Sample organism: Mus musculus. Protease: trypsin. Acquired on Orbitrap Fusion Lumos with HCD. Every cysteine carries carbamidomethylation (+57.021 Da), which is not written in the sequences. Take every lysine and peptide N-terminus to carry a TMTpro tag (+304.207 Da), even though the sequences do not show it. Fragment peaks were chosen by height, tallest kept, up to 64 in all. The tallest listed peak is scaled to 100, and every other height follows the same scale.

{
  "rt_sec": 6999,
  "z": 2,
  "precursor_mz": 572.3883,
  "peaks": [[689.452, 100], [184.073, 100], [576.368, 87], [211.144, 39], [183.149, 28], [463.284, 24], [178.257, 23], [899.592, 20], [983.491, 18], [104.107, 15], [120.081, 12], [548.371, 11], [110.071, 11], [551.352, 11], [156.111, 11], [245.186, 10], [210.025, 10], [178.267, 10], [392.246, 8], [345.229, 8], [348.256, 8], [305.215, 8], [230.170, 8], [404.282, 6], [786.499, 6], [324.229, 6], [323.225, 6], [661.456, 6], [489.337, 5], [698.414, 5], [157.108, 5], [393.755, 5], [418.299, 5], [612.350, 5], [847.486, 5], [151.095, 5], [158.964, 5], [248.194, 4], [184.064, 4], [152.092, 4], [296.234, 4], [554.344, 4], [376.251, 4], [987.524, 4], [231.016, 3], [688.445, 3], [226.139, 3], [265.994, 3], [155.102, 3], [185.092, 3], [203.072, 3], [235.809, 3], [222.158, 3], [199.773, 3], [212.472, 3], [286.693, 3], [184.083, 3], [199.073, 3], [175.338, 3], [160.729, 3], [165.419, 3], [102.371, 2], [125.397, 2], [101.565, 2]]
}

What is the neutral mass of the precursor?
The expression (m/z − 1.00728) × 2 evaluates to 1142.762 Da.

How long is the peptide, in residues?
Its length is 8 residues.

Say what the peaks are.
245.19 = y2 +IL, 392.25 = b1 +S, 463.28 = b2 +A, 576.37 = b3 +I, 689.45 = b4 +I, 786.50 = b5 +P, 899.59 = b6 +L, 548.37 = a3, 661.46 = a4, 324.23 = internal IIP, 305.22 = whole tag

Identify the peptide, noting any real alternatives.
SAIIPLIL 95%